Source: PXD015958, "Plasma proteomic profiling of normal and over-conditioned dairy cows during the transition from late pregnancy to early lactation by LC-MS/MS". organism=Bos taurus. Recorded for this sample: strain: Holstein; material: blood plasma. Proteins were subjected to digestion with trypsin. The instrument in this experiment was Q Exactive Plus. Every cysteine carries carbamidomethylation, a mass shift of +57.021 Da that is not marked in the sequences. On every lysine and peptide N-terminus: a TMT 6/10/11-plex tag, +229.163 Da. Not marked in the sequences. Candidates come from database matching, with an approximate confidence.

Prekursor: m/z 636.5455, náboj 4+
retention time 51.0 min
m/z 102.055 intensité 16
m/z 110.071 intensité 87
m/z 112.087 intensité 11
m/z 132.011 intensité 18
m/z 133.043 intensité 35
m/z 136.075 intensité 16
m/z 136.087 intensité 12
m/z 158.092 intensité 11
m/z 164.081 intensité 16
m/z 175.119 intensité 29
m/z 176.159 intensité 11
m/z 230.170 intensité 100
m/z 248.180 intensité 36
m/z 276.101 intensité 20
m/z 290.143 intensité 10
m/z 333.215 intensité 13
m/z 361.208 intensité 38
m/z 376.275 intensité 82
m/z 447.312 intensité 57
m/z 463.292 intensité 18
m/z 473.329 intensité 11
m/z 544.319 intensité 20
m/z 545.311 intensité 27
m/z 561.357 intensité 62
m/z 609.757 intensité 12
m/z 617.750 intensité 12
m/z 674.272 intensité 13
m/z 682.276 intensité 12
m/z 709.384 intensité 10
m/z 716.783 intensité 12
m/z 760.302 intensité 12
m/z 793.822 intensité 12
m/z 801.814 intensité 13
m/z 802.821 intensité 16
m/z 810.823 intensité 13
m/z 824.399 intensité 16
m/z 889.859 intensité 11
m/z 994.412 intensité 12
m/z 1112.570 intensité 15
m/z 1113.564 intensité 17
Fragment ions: 376.275 is y1 +K, 447.312 is y2 +A, 561.357 is y3 +N, 545.311 is b3 +SLD, 994.412 is b6 +ECC, 617.750 is b8++ +H[+15.9949]S, 682.276 is b9++ +E, 544.319 is y3-NH3, 716.783 is b10-H2O++, 760.302 is b11-H2O++, 810.823 is b12-H2O++, 102.055 is Imm-E, 110.071 is Imm-H, 133.043 is Imm-C(cam), 230.170 is whole tag
Proposed sequence: SLDECCH[+15.9949]SESSTACLNAK
P(correct): 0.35
Alternative assignments: anything else (prob. 0.65)